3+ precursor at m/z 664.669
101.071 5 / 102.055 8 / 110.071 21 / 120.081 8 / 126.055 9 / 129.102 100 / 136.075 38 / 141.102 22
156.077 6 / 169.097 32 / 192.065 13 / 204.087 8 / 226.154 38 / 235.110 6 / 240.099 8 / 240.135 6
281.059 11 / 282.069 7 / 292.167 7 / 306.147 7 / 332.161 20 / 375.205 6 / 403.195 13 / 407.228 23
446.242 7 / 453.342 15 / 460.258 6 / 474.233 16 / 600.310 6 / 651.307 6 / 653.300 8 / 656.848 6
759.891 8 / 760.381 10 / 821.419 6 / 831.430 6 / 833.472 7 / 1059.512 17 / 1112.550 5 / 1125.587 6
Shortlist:
- PAYAAPAYKPAYSAYPKY	0.90
Mods: none | Molecular formula: C98H134N20O25 | Intensity explained: 36% | Backbone bonds with an ion: 6 of 17 | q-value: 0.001 | Measured neutral mass: 1990.985 Da | Order not shown by the fragments: P1-A2, P6-K9, P10-Y15, P16-Y18
Ion assignments:
136.08: immonium Y
141.10: a2
169.10: b2
240.14: int(AAP)
292.17: y2-H2O
332.16: b3
403.20: b4
407.23: y3
446.24: a5
474.23: b5
1059.51: y9

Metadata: Biological source: Diaphorina citri. Proteolytic digestion was not part of the sample preparation. Analysis was carried out on Orbitrap Fusion Lumos.